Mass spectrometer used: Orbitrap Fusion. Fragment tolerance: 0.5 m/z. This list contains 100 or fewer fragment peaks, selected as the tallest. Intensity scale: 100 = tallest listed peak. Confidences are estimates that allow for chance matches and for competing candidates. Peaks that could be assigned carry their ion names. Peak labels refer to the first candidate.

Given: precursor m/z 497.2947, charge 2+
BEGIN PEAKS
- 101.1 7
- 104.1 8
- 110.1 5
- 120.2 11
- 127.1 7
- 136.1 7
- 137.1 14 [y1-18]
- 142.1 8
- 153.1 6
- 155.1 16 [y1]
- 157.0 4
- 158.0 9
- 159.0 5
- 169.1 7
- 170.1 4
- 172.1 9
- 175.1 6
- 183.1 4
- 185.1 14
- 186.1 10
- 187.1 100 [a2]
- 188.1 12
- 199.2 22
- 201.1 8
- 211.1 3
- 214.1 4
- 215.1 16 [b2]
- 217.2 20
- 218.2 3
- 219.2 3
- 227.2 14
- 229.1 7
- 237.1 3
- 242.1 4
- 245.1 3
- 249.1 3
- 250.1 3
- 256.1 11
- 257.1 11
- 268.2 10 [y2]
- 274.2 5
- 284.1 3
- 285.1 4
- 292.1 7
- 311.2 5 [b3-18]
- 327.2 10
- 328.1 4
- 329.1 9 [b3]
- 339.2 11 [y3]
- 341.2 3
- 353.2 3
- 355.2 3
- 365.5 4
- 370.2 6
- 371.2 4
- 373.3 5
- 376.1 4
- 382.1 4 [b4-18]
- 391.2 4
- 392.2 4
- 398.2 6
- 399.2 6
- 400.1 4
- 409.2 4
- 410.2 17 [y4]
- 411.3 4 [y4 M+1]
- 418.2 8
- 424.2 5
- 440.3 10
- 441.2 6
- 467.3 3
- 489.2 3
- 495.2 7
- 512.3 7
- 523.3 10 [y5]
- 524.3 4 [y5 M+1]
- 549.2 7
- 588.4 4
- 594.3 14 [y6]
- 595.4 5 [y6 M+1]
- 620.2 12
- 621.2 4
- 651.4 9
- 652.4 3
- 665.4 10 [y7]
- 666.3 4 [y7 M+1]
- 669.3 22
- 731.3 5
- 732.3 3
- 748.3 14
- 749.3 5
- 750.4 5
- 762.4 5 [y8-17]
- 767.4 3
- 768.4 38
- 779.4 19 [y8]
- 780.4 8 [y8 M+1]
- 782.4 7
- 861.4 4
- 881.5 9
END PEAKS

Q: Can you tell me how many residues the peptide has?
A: Residue count: 10.

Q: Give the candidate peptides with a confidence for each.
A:
#1 DVNAAIAAIK[Label:13C(6)15N(2)]: high, 99%

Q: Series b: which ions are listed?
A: b2 and b3.